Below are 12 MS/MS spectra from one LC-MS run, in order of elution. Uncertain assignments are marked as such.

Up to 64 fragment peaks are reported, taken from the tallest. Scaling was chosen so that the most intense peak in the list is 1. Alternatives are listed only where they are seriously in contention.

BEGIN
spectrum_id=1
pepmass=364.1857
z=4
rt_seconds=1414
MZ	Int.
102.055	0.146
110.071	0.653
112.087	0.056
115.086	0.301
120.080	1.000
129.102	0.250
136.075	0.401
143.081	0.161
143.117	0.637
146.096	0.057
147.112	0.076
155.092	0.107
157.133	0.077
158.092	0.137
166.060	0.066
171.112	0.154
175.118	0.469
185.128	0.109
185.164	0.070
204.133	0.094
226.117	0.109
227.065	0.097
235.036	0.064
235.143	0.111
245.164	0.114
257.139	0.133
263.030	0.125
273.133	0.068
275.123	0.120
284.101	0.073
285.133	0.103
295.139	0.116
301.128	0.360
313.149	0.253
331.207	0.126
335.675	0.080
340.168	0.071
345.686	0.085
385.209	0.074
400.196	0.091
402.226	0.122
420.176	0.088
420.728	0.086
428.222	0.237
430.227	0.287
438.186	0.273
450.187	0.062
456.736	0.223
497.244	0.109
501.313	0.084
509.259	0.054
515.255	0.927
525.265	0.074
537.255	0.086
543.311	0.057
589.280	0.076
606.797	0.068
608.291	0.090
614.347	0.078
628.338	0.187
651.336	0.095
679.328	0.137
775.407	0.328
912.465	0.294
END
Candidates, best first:
1. AAVYHHFISD(-h2o)GVR [high, 85%]
2. AAVYHHFIS(-h2o)DGVR [very low, 5%]
Calculated mass: 1452.7262 Da | Share of listed intensity explained: 70% | Organism: Homo sapiens | Observed mass: 1452.714 Da | Residues the ladder does not order: G11-V12
Ion assignments (best match):
m/z 175.118: y1
m/z 331.207: y3
m/z 428.222: y4
m/z 515.255: y5
m/z 628.338: y6
m/z 775.407: y7
m/z 912.465: y8
m/z 456.736: y8++
m/z 525.265: y9++
m/z 606.797: y10++
m/z 143.081: b2
m/z 679.328: b6
m/z 340.168: b6++
m/z 158.092: y1-NH3
m/z 497.244: y5-H2O
m/z 115.086: a2
m/z 651.336: a6
m/z 143.117: internal AV-CO
m/z 171.112: internal AV
m/z 257.139: internal HF-CO
m/z 273.133: internal YH-CO
m/z 275.123: internal HH
m/z 285.133: internal HF
m/z 301.128: internal YH
m/z 400.196: internal VYH
m/z 438.186: internal YHH
m/z 537.255: internal VYHH
m/z 110.071: immonium H
m/z 112.087: immonium R-NH3
m/z 120.080: immonium F
m/z 136.075: immonium Y

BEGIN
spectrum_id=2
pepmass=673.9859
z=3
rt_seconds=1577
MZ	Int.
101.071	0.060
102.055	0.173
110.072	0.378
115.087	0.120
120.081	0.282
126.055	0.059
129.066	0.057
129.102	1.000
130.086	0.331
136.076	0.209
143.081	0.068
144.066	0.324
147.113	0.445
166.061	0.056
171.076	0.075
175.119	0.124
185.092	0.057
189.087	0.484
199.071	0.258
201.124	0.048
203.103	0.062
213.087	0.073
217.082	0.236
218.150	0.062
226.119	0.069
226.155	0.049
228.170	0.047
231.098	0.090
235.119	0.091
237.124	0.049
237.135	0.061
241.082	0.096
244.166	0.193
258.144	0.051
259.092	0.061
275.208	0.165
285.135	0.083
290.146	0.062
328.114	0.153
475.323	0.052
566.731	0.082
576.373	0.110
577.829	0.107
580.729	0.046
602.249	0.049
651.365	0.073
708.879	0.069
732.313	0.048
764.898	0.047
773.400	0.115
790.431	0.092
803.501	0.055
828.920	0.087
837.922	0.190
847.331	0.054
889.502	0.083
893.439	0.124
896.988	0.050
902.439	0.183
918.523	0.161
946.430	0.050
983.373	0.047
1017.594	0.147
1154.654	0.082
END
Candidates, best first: unassigned
Observed mass: 2018.936 Da

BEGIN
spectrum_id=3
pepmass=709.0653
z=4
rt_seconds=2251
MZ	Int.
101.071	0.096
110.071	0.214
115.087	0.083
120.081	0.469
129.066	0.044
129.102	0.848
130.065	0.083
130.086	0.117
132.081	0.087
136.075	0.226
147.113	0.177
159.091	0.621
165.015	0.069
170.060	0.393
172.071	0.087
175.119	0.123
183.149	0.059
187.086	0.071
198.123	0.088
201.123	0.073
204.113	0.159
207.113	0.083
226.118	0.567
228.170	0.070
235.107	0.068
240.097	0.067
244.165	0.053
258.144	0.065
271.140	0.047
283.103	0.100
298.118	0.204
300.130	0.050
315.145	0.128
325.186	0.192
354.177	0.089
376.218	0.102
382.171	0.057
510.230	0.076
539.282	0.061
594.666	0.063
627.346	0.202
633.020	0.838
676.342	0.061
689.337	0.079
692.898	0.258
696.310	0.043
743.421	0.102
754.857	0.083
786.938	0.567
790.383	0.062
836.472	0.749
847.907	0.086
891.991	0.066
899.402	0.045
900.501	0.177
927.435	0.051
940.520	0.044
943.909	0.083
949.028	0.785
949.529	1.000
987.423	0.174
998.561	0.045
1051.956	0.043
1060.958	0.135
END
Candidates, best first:
1. WQQGNVFSC(cam)SVM(diox)HEALHNHYTQK [moderate, 65%]
Observed mass: 2832.232 Da
Ion assignments:
m/z 147.113: y1
m/z 376.218: y3
m/z 539.282: y4
m/z 676.342: y5
m/z 226.118: y5+++
m/z 790.383: y6
m/z 927.435: y7
m/z 689.337: y11++
m/z 943.909: y15++
m/z 987.423: y16++
m/z 1060.958: y17++
m/z 315.145: b2
m/z 129.102: y1-H2O
m/z 130.086: y1-NH3
m/z 258.144: y2-NH3
m/z 1051.956: y17-H2O++
m/z 298.118: b2-NH3
m/z 696.310: b6-NH3
m/z 271.140: internal GNV
m/z 300.130: internal QGN
m/z 101.071: immonium Q
m/z 110.071: immonium H
m/z 120.081: immonium F
m/z 136.075: immonium Y
m/z 159.091: immonium W

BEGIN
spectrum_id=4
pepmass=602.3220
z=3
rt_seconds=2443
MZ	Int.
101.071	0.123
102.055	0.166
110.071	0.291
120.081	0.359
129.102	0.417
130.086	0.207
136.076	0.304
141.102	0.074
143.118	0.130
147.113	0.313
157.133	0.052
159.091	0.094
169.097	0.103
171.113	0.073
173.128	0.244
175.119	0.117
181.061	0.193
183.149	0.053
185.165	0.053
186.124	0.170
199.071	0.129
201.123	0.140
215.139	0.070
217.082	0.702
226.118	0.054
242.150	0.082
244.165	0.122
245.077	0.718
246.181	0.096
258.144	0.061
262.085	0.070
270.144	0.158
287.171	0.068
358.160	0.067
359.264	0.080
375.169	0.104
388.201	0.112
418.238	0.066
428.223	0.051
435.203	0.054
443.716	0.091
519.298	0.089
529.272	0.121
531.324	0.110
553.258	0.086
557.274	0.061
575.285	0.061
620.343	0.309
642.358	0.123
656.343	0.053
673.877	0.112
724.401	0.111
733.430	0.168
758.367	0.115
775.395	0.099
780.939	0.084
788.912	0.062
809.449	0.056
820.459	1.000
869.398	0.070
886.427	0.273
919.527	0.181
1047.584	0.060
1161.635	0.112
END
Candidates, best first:
1. DELTK(cam)NQVSLTC(cam)LVK [high, 90%]
Calculated mass: 1803.9400 Da | Share of listed intensity explained: 65% | Observed mass: 1803.944 Da | Residues the ladder does not order: D1-E2
Ion assignments:
m/z 147.113: y1
m/z 246.181: y2
m/z 359.264: y3
m/z 519.298: y4
m/z 620.343: y5
m/z 733.430: y6
m/z 820.459: y7
m/z 919.527: y8
m/z 1047.584: y9
m/z 1161.635: y10
m/z 673.877: y11++
m/z 724.401: y12++
m/z 780.939: y13++
m/z 245.077: b2
m/z 358.160: b3
m/z 758.367: b6
m/z 886.427: b7
m/z 443.716: b7++
m/z 129.102: y1-H2O
m/z 130.086: y1-NH3
m/z 869.398: b7-NH3
m/z 435.203: b7-NH3++
m/z 217.082: a2
m/z 173.128: internal SL-CO
m/z 201.123: internal SL
m/z 215.139: internal LT
m/z 262.085: internal TC(cam)
m/z 287.171: internal TK(cam)
m/z 375.169: internal LTC(cam)
m/z 428.223: internal K(cam)NQ
m/z 529.272: internal TK(cam)NQ
m/z 101.071: immonium Q
m/z 102.055: immonium E

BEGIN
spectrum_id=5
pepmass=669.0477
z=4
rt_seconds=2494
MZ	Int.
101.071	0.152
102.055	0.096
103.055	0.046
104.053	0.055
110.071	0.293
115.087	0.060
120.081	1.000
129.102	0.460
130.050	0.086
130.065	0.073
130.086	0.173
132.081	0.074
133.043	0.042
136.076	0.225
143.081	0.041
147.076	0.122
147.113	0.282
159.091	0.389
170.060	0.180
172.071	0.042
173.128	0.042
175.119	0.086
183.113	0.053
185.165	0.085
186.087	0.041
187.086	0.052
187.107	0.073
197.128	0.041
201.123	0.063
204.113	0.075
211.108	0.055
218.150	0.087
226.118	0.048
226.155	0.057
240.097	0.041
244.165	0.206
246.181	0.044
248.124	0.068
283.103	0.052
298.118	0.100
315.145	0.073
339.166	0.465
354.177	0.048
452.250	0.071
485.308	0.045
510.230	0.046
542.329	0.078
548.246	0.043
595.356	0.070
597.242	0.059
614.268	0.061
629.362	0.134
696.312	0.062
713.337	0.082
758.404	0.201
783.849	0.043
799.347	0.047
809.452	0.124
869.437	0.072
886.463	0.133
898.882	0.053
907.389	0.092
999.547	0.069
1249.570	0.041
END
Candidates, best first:
1. WQQGNVFSC(cam)SVMHEALHNHYTQ [high, 90%]
Calculated mass: 2672.1649 Da | Share of listed intensity explained: 45% | Observed mass: 2672.162 Da | Specificity: one end was not made by the enzyme | Residues the ladder does not order: W1-Q2, Q3-N5, S8-M12, H13-L16, H17-N18, H19-Y20
Ion assignments:
m/z 147.076: y1
m/z 248.124: y2
m/z 548.246: y4
m/z 799.347: y6
m/z 1249.570: y10
m/z 907.389: y15++
m/z 315.145: b2
m/z 614.268: b5
m/z 713.337: b6
m/z 130.050: y1-NH3
m/z 898.882: y15-NH3++
m/z 298.118: b2-NH3
m/z 597.242: b5-NH3
m/z 696.312: b6-NH3
m/z 172.071: internal GN
m/z 186.087: internal QG
m/z 187.107: internal SV
m/z 101.071: immonium Q
m/z 102.055: immonium E
m/z 104.053: immonium M
m/z 110.071: immonium H
m/z 120.081: immonium F
m/z 133.043: immonium C(cam)
m/z 136.076: immonium Y
m/z 159.091: immonium W

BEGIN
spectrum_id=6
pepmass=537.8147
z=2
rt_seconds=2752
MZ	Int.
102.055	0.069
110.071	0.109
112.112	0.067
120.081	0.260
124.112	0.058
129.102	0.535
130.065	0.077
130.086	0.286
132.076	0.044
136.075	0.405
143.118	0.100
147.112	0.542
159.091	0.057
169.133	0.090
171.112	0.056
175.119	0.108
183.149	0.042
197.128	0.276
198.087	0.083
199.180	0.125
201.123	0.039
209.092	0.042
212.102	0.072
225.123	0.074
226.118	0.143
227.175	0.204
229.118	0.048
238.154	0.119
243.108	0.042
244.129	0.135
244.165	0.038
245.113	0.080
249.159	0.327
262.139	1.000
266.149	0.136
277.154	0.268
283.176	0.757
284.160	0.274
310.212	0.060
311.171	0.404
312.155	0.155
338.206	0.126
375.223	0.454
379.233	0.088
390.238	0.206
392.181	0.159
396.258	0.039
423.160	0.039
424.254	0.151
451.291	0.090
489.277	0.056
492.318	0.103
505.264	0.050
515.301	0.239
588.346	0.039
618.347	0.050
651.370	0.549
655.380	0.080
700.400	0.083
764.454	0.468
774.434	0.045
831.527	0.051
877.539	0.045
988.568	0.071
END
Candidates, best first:
1. NT(-h2o)LIIYLDK [high, 90%]
Calculated mass: 1073.6121 Da | Share of listed intensity explained: 71% | Observed mass: 1073.615 Da | Residues the ladder does not order: N1-T2, I5-Y6
Ion assignments:
m/z 147.112: y1
m/z 262.139: y2
m/z 375.223: y3
m/z 651.370: y5
m/z 764.454: y6
m/z 877.539: y7
m/z 198.087: b2
m/z 311.171: b3
m/z 424.254: b4
m/z 700.400: b6
m/z 129.102: y1-H2O
m/z 130.086: y1-NH3
m/z 244.129: y2-H2O
m/z 245.113: y2-NH3
m/z 283.176: a3
m/z 396.258: a4
m/z 169.133: internal T(-h2o)L-CO
m/z 197.128: internal T(-h2o)L
m/z 199.180: internal LI-CO
m/z 201.123: internal LD-CO
m/z 227.175: internal LI
m/z 229.118: internal LD
m/z 249.159: internal IY-CO
m/z 277.154: internal IY
m/z 310.212: internal T(-h2o)LI
m/z 390.238: internal IIY
m/z 392.181: internal YLD
m/z 505.264: internal IYLD
m/z 136.075: immonium Y

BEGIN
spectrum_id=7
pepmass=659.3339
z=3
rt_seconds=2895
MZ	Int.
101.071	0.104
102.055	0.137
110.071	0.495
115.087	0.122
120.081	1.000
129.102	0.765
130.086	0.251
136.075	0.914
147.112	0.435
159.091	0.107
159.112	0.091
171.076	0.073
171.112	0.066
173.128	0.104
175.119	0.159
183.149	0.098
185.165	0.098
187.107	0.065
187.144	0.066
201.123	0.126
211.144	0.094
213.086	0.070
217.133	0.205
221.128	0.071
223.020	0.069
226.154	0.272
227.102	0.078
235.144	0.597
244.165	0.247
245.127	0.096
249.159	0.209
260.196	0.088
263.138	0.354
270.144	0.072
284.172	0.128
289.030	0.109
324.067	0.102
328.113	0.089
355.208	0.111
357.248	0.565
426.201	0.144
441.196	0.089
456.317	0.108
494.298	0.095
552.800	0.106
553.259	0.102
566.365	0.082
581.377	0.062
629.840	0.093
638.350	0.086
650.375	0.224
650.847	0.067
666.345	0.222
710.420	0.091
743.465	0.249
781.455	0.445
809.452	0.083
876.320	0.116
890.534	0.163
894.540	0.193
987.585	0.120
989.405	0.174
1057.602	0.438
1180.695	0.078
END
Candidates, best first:
1. TC(cys)PKPDDLPFSTVVPLK [high, 90%]
Calculated mass: 1974.9795 Da | Share of listed intensity explained: 38% | Organism: Homo sapiens | Observed mass: 1974.980 Da | Residues the ladder does not order: T1-C2, P3-D7, S11-V13
Ion assignments:
m/z 147.112: y1
m/z 260.196: y2
m/z 357.248: y3
m/z 456.317: y4
m/z 743.465: y7
m/z 890.534: y8
m/z 987.585: y9
m/z 494.298: y9++
m/z 324.067: b2
m/z 876.320: b7
m/z 989.405: b8
m/z 129.102: y1-H2O
m/z 130.086: y1-NH3
m/z 328.113: internal PDD
m/z 441.196: internal PDDL
m/z 553.259: internal PKPDD
m/z 666.345: internal PKPDDL
m/z 120.081: immonium F

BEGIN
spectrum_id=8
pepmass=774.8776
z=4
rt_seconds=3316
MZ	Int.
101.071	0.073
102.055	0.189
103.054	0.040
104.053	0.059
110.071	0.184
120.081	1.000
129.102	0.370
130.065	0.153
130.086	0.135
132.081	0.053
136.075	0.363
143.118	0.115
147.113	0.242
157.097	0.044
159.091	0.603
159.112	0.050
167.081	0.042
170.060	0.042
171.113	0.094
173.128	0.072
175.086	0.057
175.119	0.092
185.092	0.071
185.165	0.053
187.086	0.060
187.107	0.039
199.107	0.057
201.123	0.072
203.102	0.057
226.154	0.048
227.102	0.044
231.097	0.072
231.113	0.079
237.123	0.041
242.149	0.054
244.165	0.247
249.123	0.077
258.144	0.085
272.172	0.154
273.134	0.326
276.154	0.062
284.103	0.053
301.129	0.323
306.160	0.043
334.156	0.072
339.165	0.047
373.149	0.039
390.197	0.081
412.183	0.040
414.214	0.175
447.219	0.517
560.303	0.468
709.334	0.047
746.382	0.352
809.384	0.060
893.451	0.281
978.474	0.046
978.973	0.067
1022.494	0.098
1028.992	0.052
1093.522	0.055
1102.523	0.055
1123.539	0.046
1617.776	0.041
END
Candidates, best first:
1. NWIQYK(cam)EGFGHLSPTGTTEFWLGNEK [low, 50%]
2. NWIQYKEGFGH(cam)LSPTGTTEFWLGNEK [very low, 15%]
Observed mass: 3095.481 Da
Ion assignments (best match):
m/z 147.113: y1
m/z 276.154: y2
m/z 390.197: y3
m/z 447.219: y4
m/z 560.303: y5
m/z 746.382: y6
m/z 893.451: y7
m/z 1022.494: y8
m/z 1123.539: y9
m/z 301.129: b2
m/z 414.214: b3
m/z 709.334: b11++
m/z 1617.776: b13
m/z 1102.523: b19++
m/z 129.102: y1-H2O
m/z 130.086: y1-NH3
m/z 258.144: y2-H2O
m/z 284.103: b2-NH3
m/z 978.474: b17-H2O++
m/z 978.973: b17-NH3++
m/z 1028.992: b18-H2O++
m/z 1093.522: b19-H2O++
m/z 273.134: a2
m/z 143.118: internal LG-CO
m/z 157.097: internal SP-CO
m/z 167.081: internal SP-H2O
m/z 171.113: internal LG
m/z 173.128: internal LS-CO
m/z 185.092: internal SP
m/z 199.107: internal PT
m/z 201.123: internal LS
m/z 203.102: internal TT
m/z 231.097: internal TE
m/z 242.149: internal IQ
m/z 306.160: internal FW-CO
m/z 334.156: internal FW
m/z 101.071: immonium Q
m/z 102.055: immonium E
m/z 110.071: immonium H
m/z 120.081: immonium F
m/z 136.075: immonium Y
m/z 159.091: immonium W

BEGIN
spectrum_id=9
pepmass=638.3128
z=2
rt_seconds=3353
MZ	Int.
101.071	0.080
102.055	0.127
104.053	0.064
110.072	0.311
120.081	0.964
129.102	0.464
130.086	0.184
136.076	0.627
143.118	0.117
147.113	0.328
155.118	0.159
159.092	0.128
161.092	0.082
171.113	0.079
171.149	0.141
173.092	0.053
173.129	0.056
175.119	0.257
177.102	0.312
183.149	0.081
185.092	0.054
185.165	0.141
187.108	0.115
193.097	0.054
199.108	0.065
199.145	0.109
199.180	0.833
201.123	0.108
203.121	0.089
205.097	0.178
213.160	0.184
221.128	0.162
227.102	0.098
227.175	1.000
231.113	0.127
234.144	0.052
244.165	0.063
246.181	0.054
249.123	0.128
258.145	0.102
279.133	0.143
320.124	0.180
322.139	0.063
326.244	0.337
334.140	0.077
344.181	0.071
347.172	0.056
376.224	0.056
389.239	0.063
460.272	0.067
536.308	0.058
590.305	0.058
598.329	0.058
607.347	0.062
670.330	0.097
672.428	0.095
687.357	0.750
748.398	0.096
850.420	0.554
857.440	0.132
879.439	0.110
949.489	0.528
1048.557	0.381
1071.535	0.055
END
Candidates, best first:
1. GFDVSYAFLEK [high, 95%]
Calculated mass: 1274.6183 Da | Share of listed intensity explained: 31% | Observed mass: 1274.611 Da | Specificity: one end was not made by the enzyme | Residues the ladder does not order: G1-F2, S5-Y6, L9-E10
Ion assignments:
m/z 147.113: y1
m/z 389.239: y3
m/z 536.308: y4
m/z 607.347: y5
m/z 857.440: y7
m/z 1071.535: y9
m/z 205.097: b2
m/z 320.124: b3
m/z 129.102: y1-H2O
m/z 130.086: y1-NH3
m/z 258.145: y2-H2O
m/z 177.102: a2
m/z 322.139: internal SYA
m/z 102.055: immonium E
m/z 120.081: immonium F
m/z 136.076: immonium Y

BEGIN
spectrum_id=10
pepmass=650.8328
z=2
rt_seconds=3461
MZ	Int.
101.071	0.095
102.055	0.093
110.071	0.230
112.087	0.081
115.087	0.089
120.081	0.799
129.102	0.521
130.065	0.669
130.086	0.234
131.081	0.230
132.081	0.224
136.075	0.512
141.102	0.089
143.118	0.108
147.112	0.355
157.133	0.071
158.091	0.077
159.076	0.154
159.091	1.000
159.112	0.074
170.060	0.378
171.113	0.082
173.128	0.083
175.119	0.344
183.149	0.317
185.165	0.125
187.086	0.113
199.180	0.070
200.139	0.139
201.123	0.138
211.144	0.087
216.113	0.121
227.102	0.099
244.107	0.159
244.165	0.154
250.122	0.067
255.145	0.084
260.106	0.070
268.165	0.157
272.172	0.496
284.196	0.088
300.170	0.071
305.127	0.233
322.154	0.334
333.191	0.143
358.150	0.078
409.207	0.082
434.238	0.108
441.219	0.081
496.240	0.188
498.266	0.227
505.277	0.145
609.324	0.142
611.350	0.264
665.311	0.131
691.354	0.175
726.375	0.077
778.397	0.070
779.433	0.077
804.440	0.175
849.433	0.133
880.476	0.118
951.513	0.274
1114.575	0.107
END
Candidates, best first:
1. WYATGILSFDK [very high, 99%]
Calculated mass: 1299.6499 Da | Share of listed intensity explained: 39% | Organism: Homo sapiens | Observed mass: 1299.651 Da | Specificity: one end was not made by the enzyme | Residues the ladder does not order: G5-I6, F9-D10
Ion assignments:
m/z 147.112: y1
m/z 409.207: y3
m/z 496.240: y4
m/z 609.324: y5
m/z 779.433: y7
m/z 880.476: y8
m/z 951.513: y9
m/z 1114.575: y10
m/z 129.102: y1-H2O
m/z 130.086: y1-NH3
m/z 322.154: a2
m/z 284.196: internal GIL
m/z 120.081: immonium F
m/z 136.075: immonium Y
m/z 159.091: immonium W

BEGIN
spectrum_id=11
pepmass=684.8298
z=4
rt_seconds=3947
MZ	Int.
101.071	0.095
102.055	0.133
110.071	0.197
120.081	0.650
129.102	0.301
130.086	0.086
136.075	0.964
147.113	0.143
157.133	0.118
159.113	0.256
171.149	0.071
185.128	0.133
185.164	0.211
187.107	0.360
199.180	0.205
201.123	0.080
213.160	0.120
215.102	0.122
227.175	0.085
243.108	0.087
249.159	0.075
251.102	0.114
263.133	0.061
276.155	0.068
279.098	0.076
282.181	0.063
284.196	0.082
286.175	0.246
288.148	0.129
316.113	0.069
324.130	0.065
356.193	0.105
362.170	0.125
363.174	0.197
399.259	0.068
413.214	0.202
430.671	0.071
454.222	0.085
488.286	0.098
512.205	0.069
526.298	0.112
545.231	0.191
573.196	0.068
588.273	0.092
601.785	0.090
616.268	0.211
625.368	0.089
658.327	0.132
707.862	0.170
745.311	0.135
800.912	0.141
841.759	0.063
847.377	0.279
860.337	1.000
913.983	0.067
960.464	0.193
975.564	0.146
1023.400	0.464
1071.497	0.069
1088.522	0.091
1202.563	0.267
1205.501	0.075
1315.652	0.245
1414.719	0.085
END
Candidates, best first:
1. RMPC(cam)AEDYLSVVLNQLC(cys)VLHEK [high, 90%]
Calculated mass: 2735.2903 Da | Share of listed intensity explained: 77% | Organism: Homo sapiens | Observed mass: 2735.290 Da | Residues the ladder does not order: R1-M2, P3-C4, S10-V11
Ion assignments:
m/z 147.113: y1
m/z 276.155: y2
m/z 413.214: y3
m/z 526.298: y4
m/z 625.368: y5
m/z 847.377: y6
m/z 960.464: y7
m/z 1088.522: y8
m/z 1202.563: y9
m/z 601.785: y9++
m/z 1315.652: y10
m/z 658.327: y10++
m/z 1414.719: y11
m/z 707.862: y11++
m/z 800.912: y13++
m/z 288.148: b2
m/z 545.231: b4
m/z 616.268: b5
m/z 745.311: b6
m/z 860.337: b7
m/z 430.671: b7++
m/z 1023.400: b8
m/z 512.205: b8++
m/z 129.102: y1-H2O
m/z 130.086: y1-NH3
m/z 1071.497: y8-NH3
m/z 1205.501: b10-H2O
m/z 588.273: a5
m/z 159.113: internal SV-CO
m/z 185.164: internal VL-CO
m/z 187.107: internal SV
m/z 201.123: internal LS
m/z 213.160: internal VL
m/z 243.108: internal NQ
m/z 251.102: internal DY-CO
m/z 279.098: internal DY
m/z 286.175: internal SVV
m/z 316.113: internal AED
m/z 356.193: internal LNQ
m/z 399.259: internal LSVV
m/z 573.196: internal PC(cam)AED
m/z 101.071: immonium Q
m/z 102.055: immonium E
m/z 110.071: immonium H
m/z 136.075: immonium Y

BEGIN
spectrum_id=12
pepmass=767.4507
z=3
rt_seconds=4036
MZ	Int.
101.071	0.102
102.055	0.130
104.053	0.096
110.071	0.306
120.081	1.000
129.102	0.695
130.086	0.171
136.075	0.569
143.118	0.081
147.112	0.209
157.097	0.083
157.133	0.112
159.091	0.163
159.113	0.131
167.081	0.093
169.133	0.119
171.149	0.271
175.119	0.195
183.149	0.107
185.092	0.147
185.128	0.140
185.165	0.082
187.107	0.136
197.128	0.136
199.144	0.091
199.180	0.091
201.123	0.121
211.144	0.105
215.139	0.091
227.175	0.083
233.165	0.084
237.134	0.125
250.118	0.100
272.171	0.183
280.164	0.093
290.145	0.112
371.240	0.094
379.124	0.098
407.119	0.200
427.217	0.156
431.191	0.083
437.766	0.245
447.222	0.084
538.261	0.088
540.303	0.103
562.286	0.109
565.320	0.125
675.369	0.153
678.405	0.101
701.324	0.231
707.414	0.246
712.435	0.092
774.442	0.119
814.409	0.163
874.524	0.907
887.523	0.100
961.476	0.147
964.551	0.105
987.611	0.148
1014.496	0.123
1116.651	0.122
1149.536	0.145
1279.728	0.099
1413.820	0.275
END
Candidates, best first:
1. VPSYTLILPSLELPVLH(cam)VPR [high, 90%]
Calculated mass: 2299.3304 Da | Share of listed intensity explained: 42% | Organism: Homo sapiens | Observed mass: 2299.330 Da | Residues the ladder does not order: V1-P2, S3-Y4, T5-I7, P9-L11, P14-V15
Ion assignments:
m/z 175.119: y1
m/z 272.171: y2
m/z 371.240: y3
m/z 565.320: y4
m/z 678.405: y5
m/z 874.524: y7
m/z 437.766: y7++
m/z 987.611: y8
m/z 1116.651: y9
m/z 1413.820: y12
m/z 707.414: y12++
m/z 197.128: b2
m/z 447.222: b4
m/z 774.442: b7
m/z 887.523: b8
m/z 169.133: a2
m/z 427.217: internal PSLE
m/z 540.303: internal PSLEL
m/z 562.286: internal PSYTL
m/z 675.369: internal PSYTLI
m/z 102.055: immonium E
m/z 110.071: immonium H
m/z 136.075: immonium Y

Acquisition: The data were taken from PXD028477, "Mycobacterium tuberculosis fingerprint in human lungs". Species in the dataset: Homo sapiens and Mycobacterium tuberculosis H37Rv. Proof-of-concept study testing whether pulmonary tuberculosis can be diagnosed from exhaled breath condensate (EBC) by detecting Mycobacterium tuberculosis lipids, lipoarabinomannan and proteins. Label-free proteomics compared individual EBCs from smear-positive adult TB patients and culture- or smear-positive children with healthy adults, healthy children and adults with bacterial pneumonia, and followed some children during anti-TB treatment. Conditions of this sample: material: exhaled breath condensate; extract: total protein, trypsin digest. Proteins were proteolysed with trypsin. The spectra were recorded on Q Exactive HF-X.